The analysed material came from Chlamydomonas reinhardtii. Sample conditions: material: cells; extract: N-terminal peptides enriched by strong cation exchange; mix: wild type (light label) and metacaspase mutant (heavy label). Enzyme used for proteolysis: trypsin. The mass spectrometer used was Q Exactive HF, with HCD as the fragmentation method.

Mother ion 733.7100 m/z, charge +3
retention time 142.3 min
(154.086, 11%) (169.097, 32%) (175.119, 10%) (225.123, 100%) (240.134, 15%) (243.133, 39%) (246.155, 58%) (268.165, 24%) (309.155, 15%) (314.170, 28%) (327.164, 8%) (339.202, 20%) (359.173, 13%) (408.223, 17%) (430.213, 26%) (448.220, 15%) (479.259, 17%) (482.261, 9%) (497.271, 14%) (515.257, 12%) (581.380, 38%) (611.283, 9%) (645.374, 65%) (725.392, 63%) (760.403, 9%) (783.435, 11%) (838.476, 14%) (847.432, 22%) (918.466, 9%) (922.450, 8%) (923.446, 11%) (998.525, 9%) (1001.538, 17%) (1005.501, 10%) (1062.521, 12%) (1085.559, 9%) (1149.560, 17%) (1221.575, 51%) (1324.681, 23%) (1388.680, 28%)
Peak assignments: y1 at 175.119; y5-CH4SO at 581.380; y5 at 645.374; y6 at 760.403; y7-CH4SO at 783.435; y7 at 847.432; y8 at 918.466; y10-CH4SO at 998.525; y9 at 1005.501; y10 at 1062.521; y11-CH4SO at 1085.559; y11 at 1149.560; y14-CH4SO at 1324.681; y14 at 1388.680
Sequence: ATAAPAVASAPAASGSASDPLM[Oxidation]LR (prob. 90%)
Theoretical neutral mass: 2198.1001 Da; Explained intensity: 30%; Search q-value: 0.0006; Protein: Uroporphyrinogen decarboxylase (CHLRE_11g467700v5, A8JC21); Residues whose order the peaks leave open: A1-A10, P11-A13, P20-L23